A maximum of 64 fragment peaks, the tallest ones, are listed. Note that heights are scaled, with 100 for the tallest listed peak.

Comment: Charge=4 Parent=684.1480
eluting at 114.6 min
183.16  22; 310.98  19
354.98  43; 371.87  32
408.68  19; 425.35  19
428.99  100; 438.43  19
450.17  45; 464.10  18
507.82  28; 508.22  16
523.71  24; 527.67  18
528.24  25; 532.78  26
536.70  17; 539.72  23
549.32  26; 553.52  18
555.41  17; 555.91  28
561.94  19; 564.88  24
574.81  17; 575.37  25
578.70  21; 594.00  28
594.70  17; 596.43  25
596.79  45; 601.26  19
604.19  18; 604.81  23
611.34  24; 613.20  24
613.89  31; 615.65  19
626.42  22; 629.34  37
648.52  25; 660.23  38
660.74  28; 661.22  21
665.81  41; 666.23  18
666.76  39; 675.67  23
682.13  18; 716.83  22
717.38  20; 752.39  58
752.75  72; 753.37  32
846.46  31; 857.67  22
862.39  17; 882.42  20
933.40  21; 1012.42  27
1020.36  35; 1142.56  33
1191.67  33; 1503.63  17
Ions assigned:
| m/z | ion |
|---|---|
| 752.75 | b13++ |
| 450.17 | y4+ |
| 1020.36 | y10+ |
| 1142.56 | b21++ |
| 660.74 | b11++ |
| 549.32 | y5+ |
| 857.67 | b15++ |
| 716.83 | b12++ |
| 933.40 | y9+ |
| 601.26 | b16+++ |
| 438.43 | b4+ |
| 615.65 | y12++ |
| 604.19 | b10++ |
| 862.39 | y8+ |
Sequence: LKPVLERQELLIAPISAGQQVGM[Oxidation]VK (0.90)
Modified residues: oxidation on M23
Molecular formula: C122H213N33O35S
Monoisotopic mass: 2732.5623 Da
Error: +0.2 ppm
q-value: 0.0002
From protein: serine-type D-Ala-D-Ala carboxypeptidase (dac, Q0KEW8)
Protein's organism: Cupriavidus necator

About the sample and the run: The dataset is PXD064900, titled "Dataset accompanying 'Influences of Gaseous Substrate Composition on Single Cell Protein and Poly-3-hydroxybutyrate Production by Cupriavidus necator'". Organism(s): Cupriavidus necator H16. For digestion, trypsin was used. Data were collected on Orbitrap Fusion Lumos. Fragments were measured at unit resolution, so match them within 0.5 m/z.